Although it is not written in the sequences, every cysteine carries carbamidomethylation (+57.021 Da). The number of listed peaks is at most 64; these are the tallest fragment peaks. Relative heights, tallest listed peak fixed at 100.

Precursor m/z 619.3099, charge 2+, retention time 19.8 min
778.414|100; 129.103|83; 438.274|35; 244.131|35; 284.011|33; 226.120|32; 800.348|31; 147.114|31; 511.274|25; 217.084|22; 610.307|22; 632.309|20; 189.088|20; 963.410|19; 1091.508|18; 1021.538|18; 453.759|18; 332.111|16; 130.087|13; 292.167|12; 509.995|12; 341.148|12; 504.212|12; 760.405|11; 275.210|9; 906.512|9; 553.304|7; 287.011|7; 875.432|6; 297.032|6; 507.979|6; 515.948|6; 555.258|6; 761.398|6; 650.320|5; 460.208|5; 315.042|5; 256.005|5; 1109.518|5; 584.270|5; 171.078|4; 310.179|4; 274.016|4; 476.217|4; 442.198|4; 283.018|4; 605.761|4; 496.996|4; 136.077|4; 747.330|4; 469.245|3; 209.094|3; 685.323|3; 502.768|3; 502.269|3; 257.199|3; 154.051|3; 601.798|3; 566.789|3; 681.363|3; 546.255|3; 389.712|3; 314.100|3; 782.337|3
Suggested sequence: SEDKPQDYKK
Reliability: 0.99
Next best: none
Molecular formula: C53H84N14O20
Precursor error: +5.3 ppm
Intensity explained: 81%
Backbone bonds with an ion: 8 of 9
Protein: Catenin beta-1 (CTNNB1, P35222)
Position in protein: 663-672
Residues the ladder does not order: S1-E2
Matched peaks:
147.114: y1
275.210: y2
438.274: y3
553.304: y4
681.363: y5
778.414: y6
389.712: y6^2
906.512: y7
453.759: y7^2
1021.538: y8
511.274: y8^2
217.084: b2
332.111: b3
460.208: b4
685.323: b6
800.348: b7
963.410: b8
1091.508: b9
546.255: b9^2
129.103: y1-H2O
130.087: y1-NH3
257.199: y2-H2O
760.405: y6-H2O
502.269: y8-H2O^2
566.789: y9-H2O^2
314.100: b3-H2O
442.198: b4-H2O
782.337: b7-H2O
189.088: a2
610.307: p-H2O^2
226.120: internal PQ
244.131: internal DK
292.167: internal YK
341.148: internal PQD
469.245: internal DKPQ
504.212: internal PQDY
632.309: internal PQDYK
136.077: immonium Y
502.768: y8-H2O^2 13C

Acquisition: Taxon: Homo sapiens. How were the ions fragmented? By HCD.